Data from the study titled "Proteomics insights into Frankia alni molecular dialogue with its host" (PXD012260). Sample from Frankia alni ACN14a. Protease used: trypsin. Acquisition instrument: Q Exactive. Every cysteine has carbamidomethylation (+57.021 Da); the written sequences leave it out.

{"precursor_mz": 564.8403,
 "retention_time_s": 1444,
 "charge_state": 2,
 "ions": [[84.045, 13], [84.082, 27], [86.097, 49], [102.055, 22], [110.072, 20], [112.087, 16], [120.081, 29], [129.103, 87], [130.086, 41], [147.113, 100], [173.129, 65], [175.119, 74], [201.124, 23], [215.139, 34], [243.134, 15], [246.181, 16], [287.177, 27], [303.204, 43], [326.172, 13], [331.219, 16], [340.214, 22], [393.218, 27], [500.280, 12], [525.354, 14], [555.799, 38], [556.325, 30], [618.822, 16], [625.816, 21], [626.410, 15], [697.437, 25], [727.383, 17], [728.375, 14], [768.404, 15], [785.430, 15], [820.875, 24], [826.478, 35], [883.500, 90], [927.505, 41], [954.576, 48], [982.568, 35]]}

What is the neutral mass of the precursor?
1127.666 Da, obtained as 2 × (m/z − 1.00728).

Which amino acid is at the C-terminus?
Lysine, i.e. K.

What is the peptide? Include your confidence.
- RAAILTAEGVK (0.99)

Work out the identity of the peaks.
y1 at 147.113, b9 at 883.500, y1-H2O at 129.103, imm. L/I at 86.097, a10 at 954.576, y3 at 303.204, y1-NH3 at 130.086, b8 at 826.478, b10 at 982.568, LT internal at 215.139, parent-NH3 2+ at 556.325, imm. K-NH3 at 84.082, b7 at 697.437, imm. E at 102.055, b7-H2O 2+ at 340.214, imm. R-NH3 at 112.087, y2 at 246.181, b5 at 525.354, imm. E-H2O at 84.045

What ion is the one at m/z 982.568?
m/z 982.568: b10, the first 10 residues (RAAILTAEGV), charge 1+.